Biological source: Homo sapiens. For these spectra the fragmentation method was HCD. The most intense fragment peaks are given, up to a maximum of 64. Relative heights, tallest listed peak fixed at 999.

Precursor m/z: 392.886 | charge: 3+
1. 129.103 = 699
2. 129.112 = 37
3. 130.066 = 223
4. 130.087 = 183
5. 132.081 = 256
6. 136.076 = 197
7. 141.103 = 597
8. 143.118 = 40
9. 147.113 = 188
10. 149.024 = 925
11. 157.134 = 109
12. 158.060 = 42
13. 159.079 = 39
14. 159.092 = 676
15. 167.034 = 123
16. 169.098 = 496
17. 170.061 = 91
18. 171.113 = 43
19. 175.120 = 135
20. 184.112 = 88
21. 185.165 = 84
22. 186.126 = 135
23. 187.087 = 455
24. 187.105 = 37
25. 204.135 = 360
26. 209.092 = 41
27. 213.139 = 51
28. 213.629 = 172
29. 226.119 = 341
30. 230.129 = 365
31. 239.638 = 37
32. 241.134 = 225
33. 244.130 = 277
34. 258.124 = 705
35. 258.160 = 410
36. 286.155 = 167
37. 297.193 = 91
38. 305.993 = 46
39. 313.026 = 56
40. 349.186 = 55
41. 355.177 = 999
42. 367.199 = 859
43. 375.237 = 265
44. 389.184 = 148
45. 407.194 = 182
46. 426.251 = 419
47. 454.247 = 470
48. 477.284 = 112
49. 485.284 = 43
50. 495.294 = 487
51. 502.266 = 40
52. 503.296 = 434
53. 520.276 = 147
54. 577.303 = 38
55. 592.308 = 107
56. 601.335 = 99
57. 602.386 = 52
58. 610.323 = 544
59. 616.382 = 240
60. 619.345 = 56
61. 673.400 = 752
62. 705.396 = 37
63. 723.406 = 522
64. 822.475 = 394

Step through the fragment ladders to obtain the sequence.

Precursor m/z 392.886 at 3+ works out to 1175.636 Da neutral mass.

y series, C-terminal end first, starting from the mass of water plus a proton (19.018):
y1 147.113: +128.095 = K
y2 204.135: +57.022 = G
y3 367.199: +163.064 = Y
y4 495.294: +128.095 = K
y5 610.323: +115.029 = D
y6 723.406: +113.083 = L/I
y7 822.475: +99.069 = V
What remains between the final y ion and the whole peptide (MH+)? 354.17 = a gap (residues unknown)

b series from the N-terminal end, starting value H+ (1.007):
b2 169.098: +168.091 = maybe A + P; order not shown
b3 355.177: +186.079 = W
b4 454.247: +99.070 = V

Sequence with mass gaps: [168.091 Da]WVLDKYGK. Read L as L or I.

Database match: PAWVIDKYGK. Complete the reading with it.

PA accounts for the 168.091 gap (calc. 168.090).
Its calculated mass is 1175.634 Da, and the precursor gives 1175.636.

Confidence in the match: 99%
Peak assignments: 129.103 is y1-H2O, 130.087 is y1-NH3, 136.076 is immonium Y, 141.103 is a2, 147.113 is y1, 159.092 is immonium W, 169.098 is b2, 186.126 is y2-H2O, 204.135 is y2, 230.129 is int(AW-CO), 239.638 is y4-NH3++, 244.130 is int(DK), 258.124 is int(AW), 258.160 is int(WV-CO), 286.155 is int(WV), 349.186 is y3-H2O, 355.177 is b3, 367.199 is y3, 407.194 is int(DKY), 426.251 is a4, 454.247 is b4, 477.284 is y4-H2O, 495.294 is y4, 520.276 is int(IDKY), 592.308 is y5-H2O, 610.323 is y5, 705.396 is y6-H2O, 723.406 is y6, 822.475 is y7